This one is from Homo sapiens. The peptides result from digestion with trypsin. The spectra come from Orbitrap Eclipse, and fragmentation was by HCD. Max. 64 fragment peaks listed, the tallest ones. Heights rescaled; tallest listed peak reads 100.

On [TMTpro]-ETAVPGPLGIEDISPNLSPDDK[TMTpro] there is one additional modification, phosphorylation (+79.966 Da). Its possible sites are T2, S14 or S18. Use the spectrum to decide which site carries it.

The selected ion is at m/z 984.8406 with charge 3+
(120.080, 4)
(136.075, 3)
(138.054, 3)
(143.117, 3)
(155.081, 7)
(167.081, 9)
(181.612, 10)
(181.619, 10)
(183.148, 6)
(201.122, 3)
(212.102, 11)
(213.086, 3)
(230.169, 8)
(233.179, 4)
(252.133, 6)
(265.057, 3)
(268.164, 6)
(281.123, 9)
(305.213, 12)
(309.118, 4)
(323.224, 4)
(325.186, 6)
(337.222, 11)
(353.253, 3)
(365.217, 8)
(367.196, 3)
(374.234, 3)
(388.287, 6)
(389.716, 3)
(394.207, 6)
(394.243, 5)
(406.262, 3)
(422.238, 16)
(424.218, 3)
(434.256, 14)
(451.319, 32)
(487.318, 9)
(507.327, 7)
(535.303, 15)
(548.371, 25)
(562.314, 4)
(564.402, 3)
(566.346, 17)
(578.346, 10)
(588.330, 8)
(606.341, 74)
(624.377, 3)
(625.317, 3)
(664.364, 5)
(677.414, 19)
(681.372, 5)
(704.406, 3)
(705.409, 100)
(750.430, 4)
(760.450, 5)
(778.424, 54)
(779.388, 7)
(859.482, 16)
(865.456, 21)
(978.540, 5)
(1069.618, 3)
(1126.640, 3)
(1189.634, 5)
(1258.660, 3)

Judged by y5 at 865.456, y6 at 978.540 and y8 at 1189.634, the fit is to S14 and not to S18. Fits S14, not T2: b3 at 606.341, b4 at 705.409 and b6 at 859.482. The modification sits at S14, so the peptide is [TMTpro]-ETAVPGPLGIEDIS[Phospho]PNLSPDDK[TMTpro].

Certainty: 0.99
Fragment assignments: 155.081 = PG internal, 201.122 = LS internal, 212.102 = PN internal, 213.086 = PD internal, 252.133 = PGP internal, 265.057 = S[Phospho]P internal, 268.164 = AVP internal, 305.213 = whole tag, 325.186 = PNL internal, 365.217 = PGPL internal, 389.716 = y4 2+, 406.262 = a1, 422.238 = PGPLG internal, 434.256 = b1, 451.319 = y1, 535.303 = b2, 566.346 = y2, 578.346 = a3, 588.330 = b3-H2O, 606.341 = b3, 625.317 = PLGIED internal, 677.414 = a4, 681.372 = y3, 705.409 = b4, 778.424 = y4, 859.482 = b6, 865.456 = y5, 978.540 = y6, 1069.618 = b8, 1126.640 = b9, 1189.634 = y8, 1258.660 = y9-H3PO4